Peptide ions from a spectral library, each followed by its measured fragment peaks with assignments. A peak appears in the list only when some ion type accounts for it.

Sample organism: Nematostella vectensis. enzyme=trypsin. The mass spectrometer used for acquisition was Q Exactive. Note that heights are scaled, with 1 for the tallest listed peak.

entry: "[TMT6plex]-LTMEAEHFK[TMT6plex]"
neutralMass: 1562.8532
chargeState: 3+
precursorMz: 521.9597
mz: [102.055, 104.053, 110.071, 120.081, 173.092, 201.086, 230.169, 233.095, 239.113, 249.097, 257.139, 267.108, 285.133, 315.258, 338.144, 343.253, 376.274, 426.291, 444.300, 547.346, 557.330, 575.340, 660.401, 676.387, 704.382, 747.424, 771.432, 775.419, 789.443, 860.480, 876.467, 904.461, 989.521, 1013.525, 1023.510, 1041.520, 1120.564, 1221.609]
intensity: [0.192, 0.037, 1.000, 0.026, 0.011, 0.016, 0.188, 0.013, 0.011, 0.044, 0.043, 0.038, 0.040, 0.038, 0.016, 0.078, 0.368, 0.013, 0.115, 0.023, 0.014, 0.139, 0.378, 0.064, 0.339, 0.039, 0.040, 0.224, 0.039, 0.042, 0.087, 0.292, 0.016, 0.020, 0.012, 0.073, 0.014, 0.021]
assignment: ["immonium E", "immonium M", "immonium H", "immonium F", "int. EA-CO", "int. EA", "cleaved tag", "int. TM", "int. EH-CO", "int. EH-H2O", "int. HF-CO", "int. EH", "int. HF", "a1", "int. AEH", "b1", "y1", "b2-H2O", "b2", "a3", "b3-H2O", "b3", "y3", "a4", "b4", "a5", "y4-H2O", "b5", "y4", "y5", "a6", "b6", "y6", "a7", "b7-H2O", "b7", "y7", "y8"]
ID confidence: high, 99%

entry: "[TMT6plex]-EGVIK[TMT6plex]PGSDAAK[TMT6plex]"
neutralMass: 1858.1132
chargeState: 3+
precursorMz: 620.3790
mz: [230.169, 331.217, 359.211, 376.274, 416.233, 447.311, 487.307, 515.301, 518.348, 600.387, 627.440, 628.384, 633.375, 720.407, 777.427, 874.479, 957.646, 985.641, 1231.738, 1341.773, 1412.812, 1483.847, 1500.909]
intensity: [1.000, 0.120, 0.170, 0.220, 0.079, 0.080, 0.100, 0.213, 0.340, 0.034, 0.035, 0.135, 0.047, 0.045, 0.075, 0.547, 0.118, 0.404, 0.119, 0.323, 0.048, 0.044, 0.120]
assignment: ["cleaved tag", "a1", "b1", "y1", "b2", "y2", "a3", "b3", "y3", "a4", "int. GVIK[TMT6plex]", "b4", "y4", "y5", "y6", "y7", "a5", "b5", "y8", "b9", "b10", "b11", "y11"]
ID confidence: high, 99%

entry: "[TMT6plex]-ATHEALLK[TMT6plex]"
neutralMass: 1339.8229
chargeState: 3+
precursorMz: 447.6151
mz: [102.055, 110.071, 173.091, 201.086, 230.169, 273.211, 301.206, 361.193, 374.259, 376.274, 384.243, 402.253, 489.358, 511.317, 521.301, 539.312, 602.441, 640.359, 668.353, 673.478, 711.395, 739.391, 802.519, 852.474]
intensity: [0.395, 0.813, 0.037, 0.055, 0.270, 0.024, 0.109, 0.033, 0.055, 0.583, 0.068, 0.383, 0.603, 0.886, 0.065, 0.991, 0.277, 0.240, 1.000, 0.226, 0.050, 0.656, 0.043, 0.031]
assignment: ["immonium E", "immonium H", "int. EA-CO", "int. EA", "cleaved tag", "a1", "b1", "b5-H2O++", "a2", "y1", "b2-H2O", "b2", "y2", "a3", "b3-H2O", "b3", "y3", "a4", "b4", "y4", "a5", "b5", "y5", "b6"]
ID confidence: high, 99%